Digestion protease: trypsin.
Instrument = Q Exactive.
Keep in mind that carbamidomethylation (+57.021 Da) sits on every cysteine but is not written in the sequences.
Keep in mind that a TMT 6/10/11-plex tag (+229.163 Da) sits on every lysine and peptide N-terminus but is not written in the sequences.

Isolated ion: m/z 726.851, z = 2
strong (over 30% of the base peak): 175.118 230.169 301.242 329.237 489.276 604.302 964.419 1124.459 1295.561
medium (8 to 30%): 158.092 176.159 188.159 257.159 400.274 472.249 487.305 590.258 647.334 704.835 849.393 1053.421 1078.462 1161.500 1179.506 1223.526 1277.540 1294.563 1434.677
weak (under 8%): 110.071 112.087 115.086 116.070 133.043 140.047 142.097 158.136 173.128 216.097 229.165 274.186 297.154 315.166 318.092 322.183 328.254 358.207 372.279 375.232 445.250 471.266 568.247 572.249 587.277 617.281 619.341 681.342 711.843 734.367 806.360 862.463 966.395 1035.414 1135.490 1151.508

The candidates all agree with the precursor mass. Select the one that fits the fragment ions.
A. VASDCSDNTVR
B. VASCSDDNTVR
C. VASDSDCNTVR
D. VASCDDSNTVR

(B)

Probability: 0.99
Fragment annotation: 175.118 (y1+); 274.186 (y2+); 375.232 (y3+); 489.276 (y4+); 604.302 (y5+); 806.360 (y7+); 966.395 (y8+); 1053.421 (y9+); 1124.459 (y10+); 329.237 (b1+); 400.274 (b2+); 487.305 (b3+); 647.334 (b4+); 734.367 (b5+); 849.393 (b6+); 964.419 (b7+); 1078.462 (b8+); 1179.506 (b9+); 158.092 (y1-NH3+); 257.159 (y2-NH3+); 358.207 (y3-NH3+); 471.266 (y4-H2O+); 472.249 (y4-NH3+); 587.277 (y5-NH3+); 1035.414 (y9-H2O+); 1161.500 (b9-H2O+); 301.242 (a1+); 372.279 (a2+); 619.341 (a4+); 1151.508 (a9+); 216.097 (int. NT); 297.154 (int. NTV-H2O); 315.166 (int. NTV); 318.092 (int. SDD); 112.087 (R-NH3 immonium); 133.043 (C(cam) immonium); 230.169 (whole tag)